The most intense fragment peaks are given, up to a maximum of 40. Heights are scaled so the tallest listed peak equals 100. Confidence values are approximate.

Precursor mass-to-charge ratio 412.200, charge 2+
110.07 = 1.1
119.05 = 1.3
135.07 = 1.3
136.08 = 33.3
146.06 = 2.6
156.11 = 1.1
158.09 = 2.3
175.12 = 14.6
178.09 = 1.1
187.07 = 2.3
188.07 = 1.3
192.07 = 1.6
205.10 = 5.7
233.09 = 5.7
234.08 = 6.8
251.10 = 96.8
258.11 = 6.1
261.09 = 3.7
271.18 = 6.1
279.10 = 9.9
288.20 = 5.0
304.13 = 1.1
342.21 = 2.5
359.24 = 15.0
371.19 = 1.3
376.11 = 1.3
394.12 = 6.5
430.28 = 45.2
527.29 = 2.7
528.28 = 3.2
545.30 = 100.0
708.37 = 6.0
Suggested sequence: N[+0.9840]YDAALR (firm, 99%)
Chemical formula: C35H54N10O13
Theoretical neutral mass: 822.3872 Da
Share of listed intensity explained: 92%
Bond coverage: 6 of 6
Protein's organism: Homo sapiens
Measured neutral mass: 822.385 Da
Stretches of unproven order: none
Annotation: y5 545.30 | a2 251.10 | y4 430.28 | immonium Y 136.08 | y3 359.24 | y1 175.12 | b2 279.10 | b3 394.12 | DAA internal 258.11 | y2-NH3 271.18 | y6 708.37 | y2 288.20 | b2-H2O 261.09 | y5-NH3 528.28 | y5-H2O 527.29 | y3-NH3 342.21 | y1-NH3 158.09 | DA internal 187.07 | DAAL internal 371.19 | b3-H2O 376.11

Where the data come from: The sample comes from Homo sapiens. Proteolysis: trypsin. Peptide fragmentation: HCD.